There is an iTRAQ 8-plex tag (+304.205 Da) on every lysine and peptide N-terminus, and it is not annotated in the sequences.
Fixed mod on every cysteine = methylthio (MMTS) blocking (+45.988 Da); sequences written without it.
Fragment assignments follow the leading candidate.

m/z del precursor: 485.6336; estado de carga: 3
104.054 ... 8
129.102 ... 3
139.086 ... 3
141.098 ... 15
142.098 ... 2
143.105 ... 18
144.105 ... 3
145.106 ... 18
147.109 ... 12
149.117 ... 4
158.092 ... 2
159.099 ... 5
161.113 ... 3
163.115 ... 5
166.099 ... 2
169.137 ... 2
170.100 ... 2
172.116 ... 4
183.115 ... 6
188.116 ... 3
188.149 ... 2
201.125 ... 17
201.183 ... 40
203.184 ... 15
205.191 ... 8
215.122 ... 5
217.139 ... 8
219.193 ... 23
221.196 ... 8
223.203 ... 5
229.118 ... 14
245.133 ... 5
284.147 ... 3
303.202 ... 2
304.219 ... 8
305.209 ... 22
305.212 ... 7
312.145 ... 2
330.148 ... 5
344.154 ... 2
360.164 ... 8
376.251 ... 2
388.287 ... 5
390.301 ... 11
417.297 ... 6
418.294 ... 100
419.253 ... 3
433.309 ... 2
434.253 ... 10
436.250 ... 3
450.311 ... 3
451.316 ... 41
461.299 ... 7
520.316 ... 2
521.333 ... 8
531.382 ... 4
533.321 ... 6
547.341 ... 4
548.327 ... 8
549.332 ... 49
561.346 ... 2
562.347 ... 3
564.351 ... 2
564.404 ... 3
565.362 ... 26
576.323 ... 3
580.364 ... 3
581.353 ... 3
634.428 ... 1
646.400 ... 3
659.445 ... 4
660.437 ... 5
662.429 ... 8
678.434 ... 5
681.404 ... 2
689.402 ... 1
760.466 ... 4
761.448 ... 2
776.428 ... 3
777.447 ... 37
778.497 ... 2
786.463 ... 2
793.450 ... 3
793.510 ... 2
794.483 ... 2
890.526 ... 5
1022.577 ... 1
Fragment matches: {"y1 +K": 451.316, "y2 +N": 565.362, "y3 +L": 678.434, "b1 +L": 418.294, "b2 +M": 549.332, "b3 +L": 662.429, "b4 +D": 777.447, "b5 +L": 890.526, "y2-NH3": 548.327, "y4-NH3": 776.428, "a1": 390.301, "a2": 521.333, "a3": 634.428, "int LD": 229.118, "imm(M)": 104.054, "cleaved tag": 305.212}
Hits:
- LMLDLNK, good, 95%
Molecular formula: C51[13C]14H115N15[15N]2O17S | Calculated mass: 1453.8788 Da | Precursor mass error: +0.1 ppm | Explained intensity: 45% | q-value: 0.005 | Organism: Homo sapiens | Observed mass: 1453.879 Da

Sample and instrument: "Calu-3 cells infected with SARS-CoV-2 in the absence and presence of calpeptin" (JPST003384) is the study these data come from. Organism: Homo sapiens. Conditions of this sample: strain: Calu-3; material: cells. Proteins were proteolysed with trypsin. The instrument was TripleTOF 5600.